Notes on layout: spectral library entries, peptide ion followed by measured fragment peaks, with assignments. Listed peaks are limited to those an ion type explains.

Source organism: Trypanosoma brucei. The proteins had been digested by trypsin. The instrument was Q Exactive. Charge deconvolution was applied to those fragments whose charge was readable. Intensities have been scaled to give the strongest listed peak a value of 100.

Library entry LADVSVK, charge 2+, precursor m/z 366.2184
(129.10 m/z, 49.3) [y_1-18]
(130.09 m/z, 18.0) [y_1-17]
(147.11 m/z, 33.8) [y_1]
(157.13 m/z, 100.0) [a_2]
(185.13 m/z, 27.1) [b_2]
(246.18 m/z, 13.8) [y_2]
(284.12 m/z, 8.3) [int. DVS-18]
(286.14 m/z, 7.9) [int. ADV]
(302.13 m/z, 6.9) [int. DVS]
(333.21 m/z, 22.4) [y_3]
(373.17 m/z, 6.0) [int. ADVS]
(432.28 m/z, 19.6) [y_4]
(547.31 m/z, 63.6) [y_5]
(618.35 m/z, 75.1) [y_6]
How sure: very high, 99%

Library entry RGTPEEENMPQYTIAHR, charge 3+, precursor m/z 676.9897
(102.06 m/z, 6.0) [imm(E)]
(104.05 m/z, 18.8) [imm(M)]
(110.07 m/z, 6.4) [imm(H)]
(112.09 m/z, 1.7) [imm(R-17)]
(136.08 m/z, 17.4) [imm(Y)]
(175.12 m/z, 23.1) [y_1]
(226.08 m/z, 2.6) [int. EN-18]
(226.12 m/z, 15.2) [int. PQ]
(244.09 m/z, 1.8) [int. EN]
(315.18 m/z, 3.4) [b_3]
(383.21 m/z, 8.5) [y_3]
(496.30 m/z, 6.0) [y_4]
(522.73 m/z, 4.5) [b_9^2]
(541.28 m/z, 10.6) [b_5]
(597.35 m/z, 17.4) [y_5]
(626.27 m/z, 2.0) [b_11-18^2]
(670.31 m/z, 14.9) [b_6]
(760.41 m/z, 29.4) [y_6]
(799.36 m/z, 20.7) [b_7]
(871.44 m/z, 4.1) [y_7-17]
(885.41 m/z, 5.4) [a_8]
(888.47 m/z, 11.5) [y_7]
(913.40 m/z, 61.6) [b_8]
(968.49 m/z, 3.7) [y_8-17]
(985.52 m/z, 100.0) [y_8]
(1016.45 m/z, 25.2) [a_9]
(1044.44 m/z, 28.2) [b_9]
(1269.54 m/z, 4.3) [b_11]
How sure: very high, 99%